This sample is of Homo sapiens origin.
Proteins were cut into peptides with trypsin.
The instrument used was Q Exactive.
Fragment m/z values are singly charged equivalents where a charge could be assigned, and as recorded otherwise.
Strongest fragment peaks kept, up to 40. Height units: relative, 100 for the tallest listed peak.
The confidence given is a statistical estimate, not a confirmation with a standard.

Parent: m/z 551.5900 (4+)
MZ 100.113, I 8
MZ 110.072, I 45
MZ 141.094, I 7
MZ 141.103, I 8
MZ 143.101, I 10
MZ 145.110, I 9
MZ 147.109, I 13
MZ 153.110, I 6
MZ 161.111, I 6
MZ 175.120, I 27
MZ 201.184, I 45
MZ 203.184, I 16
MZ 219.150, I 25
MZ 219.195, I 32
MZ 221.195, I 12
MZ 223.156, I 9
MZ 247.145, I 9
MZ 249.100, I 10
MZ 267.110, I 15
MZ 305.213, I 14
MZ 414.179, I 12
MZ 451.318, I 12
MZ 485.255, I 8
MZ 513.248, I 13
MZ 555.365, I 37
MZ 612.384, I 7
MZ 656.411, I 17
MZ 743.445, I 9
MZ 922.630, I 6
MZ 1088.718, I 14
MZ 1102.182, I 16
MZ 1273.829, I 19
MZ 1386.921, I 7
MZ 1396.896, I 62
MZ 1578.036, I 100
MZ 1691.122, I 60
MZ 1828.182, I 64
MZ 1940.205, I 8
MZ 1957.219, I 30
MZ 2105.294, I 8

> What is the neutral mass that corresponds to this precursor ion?
First m/z − 1.00728, then × 4: 2202.331 Da.

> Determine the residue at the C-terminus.
R = arginine.

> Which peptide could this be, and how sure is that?
VFEHIGK(itraq8)K(itraq8)TPIAVR (prob. 99%)

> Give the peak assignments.
mz,ion
1578.036,y9
1828.182,y11
1691.122,y10
110.072,immonium H
555.365,y5
1957.219,y12
175.120,y1
219.150,a2
656.411,y6
1102.182,p²⁺
267.110,int. EH
1088.718,y7
305.213,tag ion
513.248,b4
414.179,int. FEH
249.100,int. EH-H2O
247.145,b2
485.255,a4
1940.205,y12-NH3
922.630,int. GK(itraq8)K(itraq8)

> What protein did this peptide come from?
Catalase (CAT, P04040), residues 99 to 112.

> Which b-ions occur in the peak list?
b2 and b4.